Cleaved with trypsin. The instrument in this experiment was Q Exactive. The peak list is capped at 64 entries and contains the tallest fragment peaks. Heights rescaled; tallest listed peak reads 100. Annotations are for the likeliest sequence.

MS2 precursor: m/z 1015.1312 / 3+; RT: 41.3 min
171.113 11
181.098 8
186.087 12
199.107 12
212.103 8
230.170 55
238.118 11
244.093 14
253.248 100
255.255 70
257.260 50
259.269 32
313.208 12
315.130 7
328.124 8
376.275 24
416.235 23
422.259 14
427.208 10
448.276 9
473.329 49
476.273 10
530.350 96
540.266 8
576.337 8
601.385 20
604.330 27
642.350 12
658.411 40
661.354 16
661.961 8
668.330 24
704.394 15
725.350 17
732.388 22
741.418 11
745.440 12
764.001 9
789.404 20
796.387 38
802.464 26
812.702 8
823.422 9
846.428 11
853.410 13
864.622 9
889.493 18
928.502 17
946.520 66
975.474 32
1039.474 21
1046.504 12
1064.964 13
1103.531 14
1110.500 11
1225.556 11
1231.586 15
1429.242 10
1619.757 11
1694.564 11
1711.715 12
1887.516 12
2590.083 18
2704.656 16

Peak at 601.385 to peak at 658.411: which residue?
The difference is 57.026, which corresponds to glycine (G), residue mass 57.021.

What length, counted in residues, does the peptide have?
29 residues long.

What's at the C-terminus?
K, lysine.

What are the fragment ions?
376.275 is y(1), 473.329 is y(2), 530.350 is y(3), 601.385 is y(4), 658.411 is y(5), 745.440 is y(6), 802.464 is y(7), 889.493 is y(8), 946.520 is y(9), 540.266 is b(2), 668.330 is b(3), 725.350 is b(4), 796.387 is b(5), 853.410 is b(6), 1039.474 is b(8), 1110.500 is b(9), 928.502 is y(9)-H2O, 476.273 is b(2)-CH4SO, 604.330 is b(3)-CH4SO, 661.354 is b(4)-CH4SO, 732.388 is b(5)-CH4SO, 846.428 is b(7)-CH4SO, 975.474 is b(8)-CH4SO, 1103.531 is b(10)-CH4SO, 1231.586 is b(12)-CH4SO, 186.087 is internal-GAG, 244.093 is internal-GGE, 315.130 is internal-AGGE, 230.170 is whole tag

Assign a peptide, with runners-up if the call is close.
[TMT6plex]-M[Oxidation]YQGAGGEAGGAMDDDGPTAGSGSGAGPK[TMT6plex] (confidence 0.99)

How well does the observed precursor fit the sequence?
The computed m/z is 1015.1306; the error is therefore +0.6 ppm.

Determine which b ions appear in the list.
b2, b3, b4, b5, b6, b8 and b9.

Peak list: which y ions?
y1, y2, y3, y4, y5, y6, y7, y8 and y9.

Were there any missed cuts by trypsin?
Count: 0.